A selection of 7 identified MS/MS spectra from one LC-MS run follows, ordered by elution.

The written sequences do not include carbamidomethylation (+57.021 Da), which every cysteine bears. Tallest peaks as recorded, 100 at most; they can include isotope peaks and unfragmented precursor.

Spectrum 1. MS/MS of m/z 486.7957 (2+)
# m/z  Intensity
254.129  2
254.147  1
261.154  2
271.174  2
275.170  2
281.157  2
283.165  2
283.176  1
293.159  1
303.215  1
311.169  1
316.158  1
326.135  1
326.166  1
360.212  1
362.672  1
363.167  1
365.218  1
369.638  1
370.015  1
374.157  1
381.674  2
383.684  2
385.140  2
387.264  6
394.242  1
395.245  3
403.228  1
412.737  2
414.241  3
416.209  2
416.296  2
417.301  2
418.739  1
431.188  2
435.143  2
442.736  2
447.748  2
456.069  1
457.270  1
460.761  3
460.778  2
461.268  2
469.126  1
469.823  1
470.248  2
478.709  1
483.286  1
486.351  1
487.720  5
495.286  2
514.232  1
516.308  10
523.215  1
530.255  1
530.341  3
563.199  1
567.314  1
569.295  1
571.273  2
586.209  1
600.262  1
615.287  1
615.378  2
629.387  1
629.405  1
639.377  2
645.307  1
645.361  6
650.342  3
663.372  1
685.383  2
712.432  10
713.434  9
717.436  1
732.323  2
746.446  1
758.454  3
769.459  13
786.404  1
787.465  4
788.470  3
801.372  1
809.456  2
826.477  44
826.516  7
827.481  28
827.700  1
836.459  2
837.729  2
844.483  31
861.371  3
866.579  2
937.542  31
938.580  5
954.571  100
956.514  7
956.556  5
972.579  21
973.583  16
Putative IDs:
* KGGTLEVIR	almost certain
Order not fixed by the main ion series: G3-T4, I8-R9
Fragment annotation: {"271.174": "y(2)-NH3", "387.264": "y(3)", "394.242": "y(7)^2", "414.241": "y(8)-NH3^2", "457.270": "b(5)", "516.308": "y(4)", "569.295": "b(6)-NH3", "629.405": "y(5)", "685.383": "b(7)", "712.432": "y(6)-H2O", "713.434": "y(6)-H2O M+1", "769.459": "y(7)-H2O", "787.465": "y(7)", "788.470": "y(7) M+1", "826.477": "y(8)-H2O", "827.481": "y(8)-H2O M+1", "844.483": "y(8)", "972.579": "p", "973.583": "p M+1"}

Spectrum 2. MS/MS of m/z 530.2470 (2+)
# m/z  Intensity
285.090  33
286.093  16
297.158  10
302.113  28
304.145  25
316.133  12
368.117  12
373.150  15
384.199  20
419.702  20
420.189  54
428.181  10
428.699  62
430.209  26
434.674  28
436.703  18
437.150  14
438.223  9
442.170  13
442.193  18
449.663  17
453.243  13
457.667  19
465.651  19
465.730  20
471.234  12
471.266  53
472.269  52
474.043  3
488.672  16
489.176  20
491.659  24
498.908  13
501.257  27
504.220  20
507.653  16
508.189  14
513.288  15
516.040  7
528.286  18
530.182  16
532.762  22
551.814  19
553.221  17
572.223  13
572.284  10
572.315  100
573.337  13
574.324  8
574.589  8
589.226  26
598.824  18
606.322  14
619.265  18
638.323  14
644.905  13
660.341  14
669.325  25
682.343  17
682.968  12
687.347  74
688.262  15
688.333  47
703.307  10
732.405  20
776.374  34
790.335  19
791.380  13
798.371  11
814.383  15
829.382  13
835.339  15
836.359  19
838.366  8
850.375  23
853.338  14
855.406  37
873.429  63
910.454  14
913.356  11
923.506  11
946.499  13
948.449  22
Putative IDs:
* GEWDTPAQR	almost certain
Order not fixed by the main ion series: G1-E2, P6-R9
Fragment annotation: {"297.158": "internal PAQ", "373.150": "b(3)", "428.699": "y(7)-NH3^2", "471.266": "y(4)", "572.315": "y(5)", "589.226": "b(5)", "669.325": "y(6)-H2O", "687.347": "y(6)", "855.406": "y(7)-H2O", "873.429": "y(7)"}

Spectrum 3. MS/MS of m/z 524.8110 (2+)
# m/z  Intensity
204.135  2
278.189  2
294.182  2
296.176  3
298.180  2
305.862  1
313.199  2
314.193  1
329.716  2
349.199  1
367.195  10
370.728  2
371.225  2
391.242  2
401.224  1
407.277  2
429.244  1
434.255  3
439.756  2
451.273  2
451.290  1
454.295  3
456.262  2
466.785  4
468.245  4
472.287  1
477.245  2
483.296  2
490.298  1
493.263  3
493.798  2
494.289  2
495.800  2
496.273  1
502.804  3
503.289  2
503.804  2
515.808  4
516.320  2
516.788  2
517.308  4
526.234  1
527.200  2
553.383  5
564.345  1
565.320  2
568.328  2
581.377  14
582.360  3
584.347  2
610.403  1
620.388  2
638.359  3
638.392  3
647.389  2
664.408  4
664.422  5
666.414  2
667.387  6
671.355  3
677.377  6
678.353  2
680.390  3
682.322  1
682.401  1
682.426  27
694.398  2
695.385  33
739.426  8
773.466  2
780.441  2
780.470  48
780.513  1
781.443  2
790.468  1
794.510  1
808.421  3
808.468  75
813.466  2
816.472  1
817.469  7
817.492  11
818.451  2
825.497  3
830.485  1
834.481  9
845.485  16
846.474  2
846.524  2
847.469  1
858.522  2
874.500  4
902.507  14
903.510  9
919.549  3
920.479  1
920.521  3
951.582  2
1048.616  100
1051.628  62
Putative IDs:
* TIRPLTYGK	almost certain
Order not fixed by the main ion series: T1-I2, R3-L5
Fragment annotation: {"204.135": "y(2)", "367.195": "y(3)", "468.245": "y(4)", "515.808": "p-H2O^2", "553.383": "a(5)", "564.345": "b(5)-NH3", "581.377": "b(5)", "664.408": "b(6)-H2O", "682.426": "b(6)", "816.472": "y(7)-H2O", "817.492": "a(7)", "834.481": "y(7)", "845.485": "b(7)", "902.507": "b(8)", "903.510": "b(8) M+1", "1048.616": "p"}

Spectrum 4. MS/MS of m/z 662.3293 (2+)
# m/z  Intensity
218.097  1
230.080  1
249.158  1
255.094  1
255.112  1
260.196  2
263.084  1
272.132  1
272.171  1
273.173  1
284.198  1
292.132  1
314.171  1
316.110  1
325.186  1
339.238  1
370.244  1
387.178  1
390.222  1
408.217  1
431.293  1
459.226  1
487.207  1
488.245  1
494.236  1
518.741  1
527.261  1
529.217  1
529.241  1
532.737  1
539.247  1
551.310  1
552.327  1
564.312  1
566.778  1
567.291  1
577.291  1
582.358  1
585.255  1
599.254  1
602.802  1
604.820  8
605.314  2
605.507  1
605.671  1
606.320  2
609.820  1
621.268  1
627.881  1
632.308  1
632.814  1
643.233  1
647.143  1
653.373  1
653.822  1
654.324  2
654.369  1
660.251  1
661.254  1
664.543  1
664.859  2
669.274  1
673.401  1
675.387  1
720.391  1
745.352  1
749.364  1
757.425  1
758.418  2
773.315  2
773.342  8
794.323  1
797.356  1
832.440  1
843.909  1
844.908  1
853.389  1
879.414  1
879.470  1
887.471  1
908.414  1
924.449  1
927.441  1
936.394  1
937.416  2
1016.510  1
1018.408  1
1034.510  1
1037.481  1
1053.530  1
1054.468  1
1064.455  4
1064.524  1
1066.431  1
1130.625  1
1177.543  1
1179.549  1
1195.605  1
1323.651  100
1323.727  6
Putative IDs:
* DRPCMLYQIK	highly likely
Order not fixed by the main ion series: P3-C4
Fragment annotation: {"255.112": "b(2)-NH3", "260.196": "y(2)", "272.132": "b(2)", "370.244": "y(3)-H2O", "387.178": "b(6)^2", "529.217": "b(4)", "532.737": "b(8)^2", "551.310": "y(4)", "604.820": "y(9)^2", "643.233": "b(5)-NH3", "653.822": "p-NH3^2", "654.324": "p-NH3^2 M+1", "660.251": "b(5)", "745.352": "a(6)", "773.342": "b(6)", "908.414": "a(7)", "936.394": "b(7)", "1064.455": "b(8)", "1177.543": "b(9)", "1323.651": "p"}

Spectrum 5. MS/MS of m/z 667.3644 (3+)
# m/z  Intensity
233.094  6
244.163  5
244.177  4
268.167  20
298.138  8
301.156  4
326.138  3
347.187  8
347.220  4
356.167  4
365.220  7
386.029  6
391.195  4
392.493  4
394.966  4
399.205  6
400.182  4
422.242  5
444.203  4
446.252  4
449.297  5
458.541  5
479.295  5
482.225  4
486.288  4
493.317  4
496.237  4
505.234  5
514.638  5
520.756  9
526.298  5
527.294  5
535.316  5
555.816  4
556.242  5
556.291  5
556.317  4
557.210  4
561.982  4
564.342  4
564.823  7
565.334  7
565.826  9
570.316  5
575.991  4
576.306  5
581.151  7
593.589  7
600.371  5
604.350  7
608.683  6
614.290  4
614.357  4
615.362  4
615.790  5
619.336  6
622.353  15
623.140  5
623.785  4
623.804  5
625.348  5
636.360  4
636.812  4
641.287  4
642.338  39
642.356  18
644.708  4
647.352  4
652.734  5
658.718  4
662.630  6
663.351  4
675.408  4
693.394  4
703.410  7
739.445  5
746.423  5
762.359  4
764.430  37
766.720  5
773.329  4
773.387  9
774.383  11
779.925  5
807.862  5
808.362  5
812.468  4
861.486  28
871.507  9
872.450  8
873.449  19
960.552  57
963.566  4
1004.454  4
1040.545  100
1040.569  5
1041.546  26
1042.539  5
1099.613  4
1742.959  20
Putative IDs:
* EKPPAVAAPVPAVMPTPAEK	almost certain
Order not fixed by the main ion series: E1-K2, P3-V6, P11-A12, P15-P17, A18-K20
Fragment annotation: {"268.167": "internal PAV", "298.138": "internal PAE", "347.187": "y(3)", "365.220": "internal PPAV", "399.205": "internal PAVM", "422.242": "b(9)-H2O^2", "496.237": "internal PTPAE", "555.816": "b(12)-H2O^2", "556.317": "b(12)-H2O^2 M+1", "564.823": "b(12)^2", "570.316": "y(11)^2", "604.350": "b(6)-H2O", "614.357": "b(13)^2", "622.353": "b(6)", "642.338": "y(6)", "693.394": "b(7)", "746.423": "b(8)-H2O", "764.430": "b(8)", "773.387": "y(7)", "861.486": "b(9)", "872.450": "y(8)", "960.552": "b(10)", "1040.545": "y(10)", "1040.569": "b(11)-NH3", "1041.546": "y(10) M+1", "1742.959": "y(18)"}

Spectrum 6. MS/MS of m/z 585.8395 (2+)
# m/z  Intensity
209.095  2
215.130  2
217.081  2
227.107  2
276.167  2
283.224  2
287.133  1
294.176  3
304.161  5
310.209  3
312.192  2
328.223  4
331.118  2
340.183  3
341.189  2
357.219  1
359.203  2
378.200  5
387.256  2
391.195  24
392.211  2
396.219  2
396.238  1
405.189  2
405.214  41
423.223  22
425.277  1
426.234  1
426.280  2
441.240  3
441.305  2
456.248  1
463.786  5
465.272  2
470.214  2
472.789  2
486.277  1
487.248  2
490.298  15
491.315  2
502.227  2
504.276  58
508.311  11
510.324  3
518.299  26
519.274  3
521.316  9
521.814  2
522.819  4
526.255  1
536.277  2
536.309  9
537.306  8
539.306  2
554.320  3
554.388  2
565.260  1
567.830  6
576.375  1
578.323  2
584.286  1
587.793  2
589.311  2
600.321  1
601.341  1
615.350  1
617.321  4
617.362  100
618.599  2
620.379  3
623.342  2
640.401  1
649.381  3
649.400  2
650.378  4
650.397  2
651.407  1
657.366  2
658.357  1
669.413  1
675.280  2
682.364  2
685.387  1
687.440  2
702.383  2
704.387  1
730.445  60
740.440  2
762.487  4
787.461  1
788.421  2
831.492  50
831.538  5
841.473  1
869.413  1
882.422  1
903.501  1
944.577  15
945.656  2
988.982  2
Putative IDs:
* EPITIILSER	almost certain
Order not fixed by the main ion series: E9-R10
Fragment annotation: {"209.095": "b(2)-H2O", "217.081": "internal SE", "227.107": "b(2)", "287.133": "y(2)-NH3", "304.161": "y(2)", "312.192": "a(3)", "328.223": "internal ITI", "340.183": "b(3)", "357.219": "y(6)-NH3^2", "391.195": "y(3)", "423.223": "b(4)-H2O", "425.277": "internal PITI", "441.240": "b(4)", "441.305": "internal ITII", "463.786": "y(8)-H2O^2", "472.789": "y(8)^2", "487.248": "y(4)-NH3", "504.276": "y(4)", "521.316": "y(9)^2", "521.814": "y(9)^2 M+1", "536.309": "b(5)-H2O", "554.320": "b(5)", "617.362": "y(5)", "649.400": "b(6)-H2O", "730.445": "y(6)", "762.487": "b(7)-H2O", "831.492": "y(7)", "944.577": "y(8)"}

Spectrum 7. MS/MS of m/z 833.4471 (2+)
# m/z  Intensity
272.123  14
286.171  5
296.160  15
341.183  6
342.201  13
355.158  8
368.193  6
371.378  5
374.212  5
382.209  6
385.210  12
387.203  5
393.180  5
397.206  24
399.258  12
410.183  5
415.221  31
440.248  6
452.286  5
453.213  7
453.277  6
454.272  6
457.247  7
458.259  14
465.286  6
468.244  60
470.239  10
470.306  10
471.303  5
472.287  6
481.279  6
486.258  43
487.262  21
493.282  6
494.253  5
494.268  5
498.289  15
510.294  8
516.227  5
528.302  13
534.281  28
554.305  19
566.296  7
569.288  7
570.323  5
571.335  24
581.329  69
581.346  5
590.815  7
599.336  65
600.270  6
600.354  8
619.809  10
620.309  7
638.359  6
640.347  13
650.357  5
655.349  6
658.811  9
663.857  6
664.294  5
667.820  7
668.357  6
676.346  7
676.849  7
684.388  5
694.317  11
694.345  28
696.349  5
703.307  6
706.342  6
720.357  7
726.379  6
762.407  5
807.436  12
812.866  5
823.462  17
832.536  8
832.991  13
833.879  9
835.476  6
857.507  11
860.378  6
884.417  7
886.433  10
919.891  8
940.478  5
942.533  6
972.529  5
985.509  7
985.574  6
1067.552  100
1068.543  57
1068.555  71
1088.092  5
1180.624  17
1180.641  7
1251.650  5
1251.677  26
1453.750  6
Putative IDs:
* TLAEALPYIQIYDR	almost certain
Order not fixed by the main ion series: T1-L2, P7-Y8, Y12-R14
Fragment annotation: {"272.123": "internal AEA", "286.171": "b(3)", "385.210": "internal LAEA", "397.206": "b(4)-H2O", "415.221": "b(4)", "453.213": "y(3)", "458.259": "a(5)", "468.244": "b(5)-H2O", "486.258": "b(5)", "487.262": "b(5) M+1", "534.281": "y(8)^2", "566.296": "y(4)", "581.329": "b(6)-H2O", "590.815": "y(9)^2", "599.336": "b(6)", "676.346": "y(5)-H2O", "694.345": "y(5)", "726.379": "y(12)^2", "807.436": "y(6)", "972.529": "b(9)", "1067.552": "y(8)", "1068.555": "y(8) M+1", "1180.641": "y(9)", "1251.677": "y(10)"}

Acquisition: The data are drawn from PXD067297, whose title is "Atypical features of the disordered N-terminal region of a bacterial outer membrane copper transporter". Organism(s): Caulobacter vibrioides NA1000. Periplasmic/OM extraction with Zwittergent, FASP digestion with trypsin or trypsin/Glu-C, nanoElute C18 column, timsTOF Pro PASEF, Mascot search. Experimental condition: strain: NA1000; medium: PYE. Proteins were subjected to digestion with trypsin. Instrument: timsTOF Pro.